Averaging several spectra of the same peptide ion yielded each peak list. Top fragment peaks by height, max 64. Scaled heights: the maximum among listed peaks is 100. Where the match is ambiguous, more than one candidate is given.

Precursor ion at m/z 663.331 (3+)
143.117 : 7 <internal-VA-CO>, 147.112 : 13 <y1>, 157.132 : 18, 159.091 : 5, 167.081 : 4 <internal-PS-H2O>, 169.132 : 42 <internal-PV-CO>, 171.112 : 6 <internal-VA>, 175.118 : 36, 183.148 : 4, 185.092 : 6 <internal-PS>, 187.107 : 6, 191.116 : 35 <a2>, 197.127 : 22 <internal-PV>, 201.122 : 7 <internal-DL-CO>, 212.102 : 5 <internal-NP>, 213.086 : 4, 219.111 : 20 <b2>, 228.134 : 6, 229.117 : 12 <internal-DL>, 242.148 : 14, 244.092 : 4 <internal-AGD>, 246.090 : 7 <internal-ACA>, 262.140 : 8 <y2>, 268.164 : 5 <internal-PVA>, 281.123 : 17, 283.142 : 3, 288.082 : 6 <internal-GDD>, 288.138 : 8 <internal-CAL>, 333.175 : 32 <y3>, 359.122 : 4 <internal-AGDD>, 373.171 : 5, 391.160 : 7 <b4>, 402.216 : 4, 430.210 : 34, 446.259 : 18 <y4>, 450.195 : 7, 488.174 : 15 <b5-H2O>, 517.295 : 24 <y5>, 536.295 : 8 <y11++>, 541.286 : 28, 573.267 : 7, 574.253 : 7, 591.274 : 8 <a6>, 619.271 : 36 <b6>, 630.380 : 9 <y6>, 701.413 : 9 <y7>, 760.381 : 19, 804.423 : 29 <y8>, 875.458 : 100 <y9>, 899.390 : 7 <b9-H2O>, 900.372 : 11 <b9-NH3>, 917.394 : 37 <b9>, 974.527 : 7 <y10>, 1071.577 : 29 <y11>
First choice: FAGDDLPSNPVACALAIADK, confident, 99%
Molecular formula: C87H138N22O29S
Intensity explained: 73%
Backbone bonds with an ion: 14 of 19
Taxon: Escherichia coli
Order taken from the database: F1-A2, G3-D4, D5-L6, P7-N9

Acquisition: The sample originates from Escherichia coli. The experiment used HCD for fragmentation.